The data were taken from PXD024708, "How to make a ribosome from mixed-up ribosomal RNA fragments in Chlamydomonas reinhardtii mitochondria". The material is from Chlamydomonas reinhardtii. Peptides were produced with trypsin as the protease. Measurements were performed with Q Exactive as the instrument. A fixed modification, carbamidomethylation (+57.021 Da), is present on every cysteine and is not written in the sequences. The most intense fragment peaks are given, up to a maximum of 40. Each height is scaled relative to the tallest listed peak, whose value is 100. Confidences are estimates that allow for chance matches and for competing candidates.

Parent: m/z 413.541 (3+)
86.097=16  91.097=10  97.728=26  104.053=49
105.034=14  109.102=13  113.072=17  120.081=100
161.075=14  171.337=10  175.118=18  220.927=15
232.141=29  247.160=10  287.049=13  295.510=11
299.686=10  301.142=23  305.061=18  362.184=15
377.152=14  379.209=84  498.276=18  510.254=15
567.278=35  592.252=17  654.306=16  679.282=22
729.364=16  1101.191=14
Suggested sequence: IRGGGGSSGMFGR 99%
Mods: none
Elemental formula: C50H83N19O16S
Bond coverage: 7 of 12
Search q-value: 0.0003
From protein: Uncharacterized protein (CHLRE_16g650700v5, A0A2K3CST5)
Position in protein: 800-812
Protein's organism: Chlamydomonas reinhardtii
Neutral mass: 1237.601 Da
Annotated peaks: y1 = 175.12 | y2 = 232.14 | y3 = 379.21 | y4 = 510.25 | y5 = 567.28 | y6 = 654.31 | b6 = 498.28 | b9 = 729.36 | y3-NH3 = 362.18 | immonium L/I = 86.10 | immonium M = 104.05 | immonium F = 120.08